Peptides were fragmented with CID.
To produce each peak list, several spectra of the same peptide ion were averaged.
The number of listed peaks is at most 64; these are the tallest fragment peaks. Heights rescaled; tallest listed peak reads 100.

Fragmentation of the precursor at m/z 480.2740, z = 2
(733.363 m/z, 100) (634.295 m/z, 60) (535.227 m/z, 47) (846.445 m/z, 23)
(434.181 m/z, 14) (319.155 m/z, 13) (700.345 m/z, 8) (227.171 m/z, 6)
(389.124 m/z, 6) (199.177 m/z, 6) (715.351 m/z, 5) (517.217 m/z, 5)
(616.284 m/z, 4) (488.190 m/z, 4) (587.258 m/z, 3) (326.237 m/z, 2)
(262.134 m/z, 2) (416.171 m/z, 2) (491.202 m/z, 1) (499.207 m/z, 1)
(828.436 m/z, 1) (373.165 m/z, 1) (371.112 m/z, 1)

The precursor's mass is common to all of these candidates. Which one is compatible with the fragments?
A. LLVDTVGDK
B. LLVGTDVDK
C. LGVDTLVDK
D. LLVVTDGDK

Which one? D, LLVVTDGDK. b and y ion matches: 7 for A, 6 for B, 2 for C and 9 for D.

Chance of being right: 99%
Fragment assignments: y2+ = 262.134; y3+ = 319.155; y4+ = 434.181; y5+ = 535.227; y6+ = 634.295; y7+ = 733.363; y8+ = 846.445; b2+ = 227.171; b3+ = 326.237; y4-H2O+ = 416.171; y5-H2O+ = 517.217; y6-H2O+ = 616.284; y7-H2O+ = 715.351; y8-H2O+ = 828.436; a2+ = 199.177; int(VTDG) = 373.165; int(TDGD) = 389.124